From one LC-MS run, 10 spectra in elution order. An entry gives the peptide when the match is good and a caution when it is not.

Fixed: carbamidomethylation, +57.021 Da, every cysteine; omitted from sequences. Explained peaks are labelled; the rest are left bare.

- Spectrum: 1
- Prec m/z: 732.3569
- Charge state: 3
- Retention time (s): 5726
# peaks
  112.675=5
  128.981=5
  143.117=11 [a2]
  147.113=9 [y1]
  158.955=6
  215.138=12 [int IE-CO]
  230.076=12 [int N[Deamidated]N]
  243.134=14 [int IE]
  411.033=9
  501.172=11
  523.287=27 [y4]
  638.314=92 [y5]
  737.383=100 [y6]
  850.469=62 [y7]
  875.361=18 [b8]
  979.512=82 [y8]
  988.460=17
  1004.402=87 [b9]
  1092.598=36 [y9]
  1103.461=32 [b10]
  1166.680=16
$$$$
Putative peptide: AVDCATQEEVIELVN[Deamidated]NYVK [very likely]
Elemental formula: C94H151N23O35S; Theoretical neutral mass: 2194.0464 Da; Error: +1.1 ppm; Matched intensity: 90%; Measured neutral mass: 2194.049 Da

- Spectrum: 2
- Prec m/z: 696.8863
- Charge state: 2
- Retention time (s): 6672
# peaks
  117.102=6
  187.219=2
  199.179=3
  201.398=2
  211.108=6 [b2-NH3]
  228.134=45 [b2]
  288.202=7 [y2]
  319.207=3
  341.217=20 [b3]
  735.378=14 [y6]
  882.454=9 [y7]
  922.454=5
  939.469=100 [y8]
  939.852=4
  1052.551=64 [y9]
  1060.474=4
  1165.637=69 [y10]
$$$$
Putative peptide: VQLIGFGNFEVR[Methyl] [likely] or VQLIGFGNFE[Methyl]VR [long shot]
The site of the modification is ambiguous.
Measured neutral mass: 1391.758 Da

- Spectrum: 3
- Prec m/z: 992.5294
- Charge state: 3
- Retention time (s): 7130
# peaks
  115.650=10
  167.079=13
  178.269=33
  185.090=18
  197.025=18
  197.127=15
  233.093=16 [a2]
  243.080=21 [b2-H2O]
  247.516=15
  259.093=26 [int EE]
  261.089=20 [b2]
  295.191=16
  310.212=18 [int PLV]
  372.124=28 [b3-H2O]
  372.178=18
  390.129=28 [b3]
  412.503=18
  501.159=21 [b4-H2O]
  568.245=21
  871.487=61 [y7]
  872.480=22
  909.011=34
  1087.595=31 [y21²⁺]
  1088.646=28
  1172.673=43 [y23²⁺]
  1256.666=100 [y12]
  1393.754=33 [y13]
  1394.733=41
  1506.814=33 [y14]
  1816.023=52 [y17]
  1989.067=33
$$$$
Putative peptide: EMEEIGLSTGLPLVLHGGTGIPTK[Acetyl]DIQK [long shot]
Measured neutral mass: 2974.566 Da

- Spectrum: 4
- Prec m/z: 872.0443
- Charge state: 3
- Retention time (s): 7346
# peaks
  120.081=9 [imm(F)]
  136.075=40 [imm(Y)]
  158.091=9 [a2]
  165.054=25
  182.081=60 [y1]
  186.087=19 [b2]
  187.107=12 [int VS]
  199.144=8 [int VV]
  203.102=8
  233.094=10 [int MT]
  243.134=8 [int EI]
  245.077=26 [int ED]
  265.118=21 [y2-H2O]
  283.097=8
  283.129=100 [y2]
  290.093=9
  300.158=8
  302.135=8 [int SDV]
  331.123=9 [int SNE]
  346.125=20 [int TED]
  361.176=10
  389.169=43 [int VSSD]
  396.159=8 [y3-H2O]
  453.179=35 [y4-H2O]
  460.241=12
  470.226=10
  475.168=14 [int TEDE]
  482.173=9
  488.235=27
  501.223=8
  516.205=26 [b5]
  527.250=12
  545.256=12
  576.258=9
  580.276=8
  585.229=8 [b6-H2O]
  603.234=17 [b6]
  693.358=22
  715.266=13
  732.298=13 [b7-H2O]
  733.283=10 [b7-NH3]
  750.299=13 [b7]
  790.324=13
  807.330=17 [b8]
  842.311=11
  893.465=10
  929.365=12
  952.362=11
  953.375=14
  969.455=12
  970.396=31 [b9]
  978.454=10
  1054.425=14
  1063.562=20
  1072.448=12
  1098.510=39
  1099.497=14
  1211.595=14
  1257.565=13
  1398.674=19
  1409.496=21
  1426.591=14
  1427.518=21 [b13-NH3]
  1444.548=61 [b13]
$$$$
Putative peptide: NASNESFGYTEDEIVSSDVVGMTY [very likely]
Elemental formula: C111H164N26O45S; Theoretical neutral mass: 2613.1065 Da; Error: +1.8 ppm; Matched intensity: 58%; Measured neutral mass: 2613.111 Da

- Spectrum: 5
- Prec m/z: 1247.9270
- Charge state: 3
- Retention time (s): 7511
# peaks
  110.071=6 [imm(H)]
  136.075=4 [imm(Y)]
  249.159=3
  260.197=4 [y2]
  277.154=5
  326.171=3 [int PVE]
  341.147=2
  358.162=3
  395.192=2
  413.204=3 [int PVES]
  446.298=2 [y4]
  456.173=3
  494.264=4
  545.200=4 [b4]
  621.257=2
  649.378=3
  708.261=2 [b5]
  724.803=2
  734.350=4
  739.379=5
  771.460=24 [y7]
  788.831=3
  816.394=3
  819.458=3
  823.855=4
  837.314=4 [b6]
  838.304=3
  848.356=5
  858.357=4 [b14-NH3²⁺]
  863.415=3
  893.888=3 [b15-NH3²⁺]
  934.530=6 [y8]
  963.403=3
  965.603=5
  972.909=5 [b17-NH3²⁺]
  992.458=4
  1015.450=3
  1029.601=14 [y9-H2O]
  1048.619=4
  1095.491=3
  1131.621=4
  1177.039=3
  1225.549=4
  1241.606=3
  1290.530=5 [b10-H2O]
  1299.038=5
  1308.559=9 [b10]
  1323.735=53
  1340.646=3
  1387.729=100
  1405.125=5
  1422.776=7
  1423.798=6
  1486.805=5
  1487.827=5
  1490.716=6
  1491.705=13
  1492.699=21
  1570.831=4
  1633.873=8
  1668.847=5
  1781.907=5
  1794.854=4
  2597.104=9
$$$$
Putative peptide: N[Deamidated]EYHYEATWLHEASAGTLNYEDVLYPVESVLK [very likely]
Elemental formula: C171H245N39O56; Theoretical neutral mass: 3740.7522 Da; Error: +1.9 ppm; Matched intensity: 22%; Measured neutral mass: 3740.759 Da

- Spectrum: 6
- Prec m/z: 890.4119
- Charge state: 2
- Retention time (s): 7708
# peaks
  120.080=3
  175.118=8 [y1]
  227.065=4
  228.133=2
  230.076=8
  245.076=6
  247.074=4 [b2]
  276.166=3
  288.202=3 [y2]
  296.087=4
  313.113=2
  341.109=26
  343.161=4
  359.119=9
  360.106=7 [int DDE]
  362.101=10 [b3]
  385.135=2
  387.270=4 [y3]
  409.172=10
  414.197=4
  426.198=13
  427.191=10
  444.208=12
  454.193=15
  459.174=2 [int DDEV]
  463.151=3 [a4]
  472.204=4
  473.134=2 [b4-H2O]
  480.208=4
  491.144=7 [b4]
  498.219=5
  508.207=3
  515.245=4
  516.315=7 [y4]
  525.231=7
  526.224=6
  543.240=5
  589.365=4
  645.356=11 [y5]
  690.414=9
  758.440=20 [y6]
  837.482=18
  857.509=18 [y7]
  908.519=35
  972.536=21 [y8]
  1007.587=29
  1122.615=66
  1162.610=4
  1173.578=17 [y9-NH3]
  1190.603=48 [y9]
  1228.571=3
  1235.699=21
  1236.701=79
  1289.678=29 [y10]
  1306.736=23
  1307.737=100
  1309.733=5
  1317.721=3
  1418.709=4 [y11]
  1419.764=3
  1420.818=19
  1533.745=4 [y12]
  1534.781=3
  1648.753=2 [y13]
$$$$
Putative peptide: MDDEVW[Dioxidation]DVLEEVIR [very likely]
Elemental formula: C76H118N18O29S; Theoretical neutral mass: 1778.8033 Da; Error: +3.4 ppm; Matched intensity: 28%; Measured neutral mass: 1778.809 Da

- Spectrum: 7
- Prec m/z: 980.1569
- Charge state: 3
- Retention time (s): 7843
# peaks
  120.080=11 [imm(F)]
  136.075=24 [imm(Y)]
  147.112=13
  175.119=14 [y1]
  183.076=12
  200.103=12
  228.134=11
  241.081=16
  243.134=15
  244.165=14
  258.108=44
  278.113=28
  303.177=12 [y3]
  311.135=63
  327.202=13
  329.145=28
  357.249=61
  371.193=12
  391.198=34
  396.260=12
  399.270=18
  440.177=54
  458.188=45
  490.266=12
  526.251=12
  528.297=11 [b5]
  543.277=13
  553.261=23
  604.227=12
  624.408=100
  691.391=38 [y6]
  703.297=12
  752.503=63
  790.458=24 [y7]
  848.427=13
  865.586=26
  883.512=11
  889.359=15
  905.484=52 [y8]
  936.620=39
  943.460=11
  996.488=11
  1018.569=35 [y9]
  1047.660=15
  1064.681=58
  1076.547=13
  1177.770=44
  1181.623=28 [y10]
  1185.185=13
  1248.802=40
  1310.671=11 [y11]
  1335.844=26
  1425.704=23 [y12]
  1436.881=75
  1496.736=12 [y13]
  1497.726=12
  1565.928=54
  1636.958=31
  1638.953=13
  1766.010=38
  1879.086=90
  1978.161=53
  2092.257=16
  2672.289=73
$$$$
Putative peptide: VVSEIVNPNDFEVADEYLDVFQIGAR [very likely]
Elemental formula: C132H200N32O44; Theoretical neutral mass: 2937.4396 Da; Error: +3.1 ppm; Matched intensity: 16%; Measured neutral mass: 2937.449 Da

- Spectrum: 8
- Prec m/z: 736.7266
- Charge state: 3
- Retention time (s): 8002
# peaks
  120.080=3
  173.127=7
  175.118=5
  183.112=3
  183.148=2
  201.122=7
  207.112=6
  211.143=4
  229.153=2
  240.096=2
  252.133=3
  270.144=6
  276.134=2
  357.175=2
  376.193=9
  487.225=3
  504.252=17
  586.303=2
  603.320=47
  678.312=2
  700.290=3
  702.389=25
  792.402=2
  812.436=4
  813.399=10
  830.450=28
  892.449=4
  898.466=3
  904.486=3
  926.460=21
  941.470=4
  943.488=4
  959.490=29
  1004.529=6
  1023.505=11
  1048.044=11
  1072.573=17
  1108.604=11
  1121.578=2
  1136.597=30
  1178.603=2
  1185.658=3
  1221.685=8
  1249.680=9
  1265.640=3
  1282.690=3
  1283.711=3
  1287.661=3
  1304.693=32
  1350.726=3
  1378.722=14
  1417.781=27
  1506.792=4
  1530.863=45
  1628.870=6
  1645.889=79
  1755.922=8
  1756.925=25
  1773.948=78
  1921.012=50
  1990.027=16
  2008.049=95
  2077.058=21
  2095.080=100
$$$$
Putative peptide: unidentified
Measured neutral mass: 2207.158 Da

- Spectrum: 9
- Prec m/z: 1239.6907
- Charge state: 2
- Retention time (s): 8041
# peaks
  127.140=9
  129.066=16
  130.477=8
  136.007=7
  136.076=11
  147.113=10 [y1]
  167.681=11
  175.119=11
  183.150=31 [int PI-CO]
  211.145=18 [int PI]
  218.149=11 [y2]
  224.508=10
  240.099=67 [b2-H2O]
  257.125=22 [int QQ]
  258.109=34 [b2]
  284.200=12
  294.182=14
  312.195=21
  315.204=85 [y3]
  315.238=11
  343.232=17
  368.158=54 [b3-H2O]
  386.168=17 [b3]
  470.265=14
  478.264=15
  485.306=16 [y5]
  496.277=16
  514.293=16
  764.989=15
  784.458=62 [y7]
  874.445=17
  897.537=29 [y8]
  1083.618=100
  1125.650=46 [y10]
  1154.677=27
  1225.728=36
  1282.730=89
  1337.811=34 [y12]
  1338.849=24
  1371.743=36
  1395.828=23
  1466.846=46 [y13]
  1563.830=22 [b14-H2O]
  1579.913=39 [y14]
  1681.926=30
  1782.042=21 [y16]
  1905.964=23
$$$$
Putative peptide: EQQPITTTLELVDIIK[Acetyl]EGIPAK [very likely]
Elemental formula: C111H188N26O37; Theoretical neutral mass: 2477.3629 Da; Error: +1.6 ppm; Matched intensity: 51%; Measured neutral mass: 2477.367 Da

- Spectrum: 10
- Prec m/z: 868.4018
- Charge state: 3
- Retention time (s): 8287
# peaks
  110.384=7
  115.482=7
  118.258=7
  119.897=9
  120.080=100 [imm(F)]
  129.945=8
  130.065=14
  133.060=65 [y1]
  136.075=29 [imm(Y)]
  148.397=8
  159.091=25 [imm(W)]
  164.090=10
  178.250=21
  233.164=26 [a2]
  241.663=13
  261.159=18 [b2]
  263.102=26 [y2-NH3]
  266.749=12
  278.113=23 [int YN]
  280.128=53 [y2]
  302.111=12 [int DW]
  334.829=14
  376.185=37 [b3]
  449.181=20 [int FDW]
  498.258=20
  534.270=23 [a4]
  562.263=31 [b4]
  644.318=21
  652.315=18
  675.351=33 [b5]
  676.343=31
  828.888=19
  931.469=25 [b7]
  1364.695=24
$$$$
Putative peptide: IFDWLQQQGNIDTNEMYNIFN [very likely]
Elemental formula: C117H167N29O37S; Theoretical neutral mass: 2602.1798 Da; Error: +1.4 ppm; Matched intensity: 68%; Measured neutral mass: 2602.184 Da

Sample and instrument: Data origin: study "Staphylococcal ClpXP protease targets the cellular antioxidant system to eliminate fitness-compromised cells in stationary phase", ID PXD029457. Species sampled: Staphylococcus aureus. Peptides were generated by digestion with trypsin. Data acquired on Orbitrap Fusion Lumos.